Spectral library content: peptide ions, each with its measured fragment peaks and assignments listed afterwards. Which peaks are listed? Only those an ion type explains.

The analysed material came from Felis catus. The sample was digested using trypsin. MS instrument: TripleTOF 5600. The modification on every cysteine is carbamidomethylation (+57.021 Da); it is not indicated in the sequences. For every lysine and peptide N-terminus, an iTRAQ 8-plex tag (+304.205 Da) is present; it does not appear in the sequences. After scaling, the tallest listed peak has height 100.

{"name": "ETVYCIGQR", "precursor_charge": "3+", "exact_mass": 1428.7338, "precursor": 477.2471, "moz": [133.042,136.076,175.120,246.126,274.120,286.156,324.102,360.196,434.251,473.287,507.298,517.284,606.378,633.312,634.367,796.385,797.428], "ab": [13,100,47,15,11,11,15,32,61,64,23,73,15,67,30,60,15], "ann": ["immonium C(cam)","immonium Y","y1","CI-CO internal","CI internal","y2-NH3","YC internal","y3","b1","y4","a2","b2-H2O","a3","y5","b3","y6","b4"]}
ID confidence: 0.99

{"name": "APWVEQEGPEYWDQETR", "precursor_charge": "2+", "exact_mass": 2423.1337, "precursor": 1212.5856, "moz": [256.144,276.166,284.138,348.252,376.244,405.213,512.251,515.261,516.249,533.266,576.247,631.382,648.304,659.379,758.445,769.336,834.373,887.482,997.445,1015.570,1144.586,1201.632,1203.588,1223.519,1263.545,1280.562,1409.612,2030.899], "ab": [4,7,14,8,100,2,7,2,2,30,2,6,6,7,6,4,4,6,5,4,7,4,3,9,3,20,9,3], "ann": ["PW-CO internal","y2","PW internal","a1","b1","y3","PWVE internal","y4-H2O","y4-NH3","y4","PEYW internal","a3","y5","b3","b4","y12^2","y6","b5","y7","b6","b7","b8","p-H2O^2","y9","y10-NH3","y10","y11","y16-H2O"]}
ID confidence: 0.99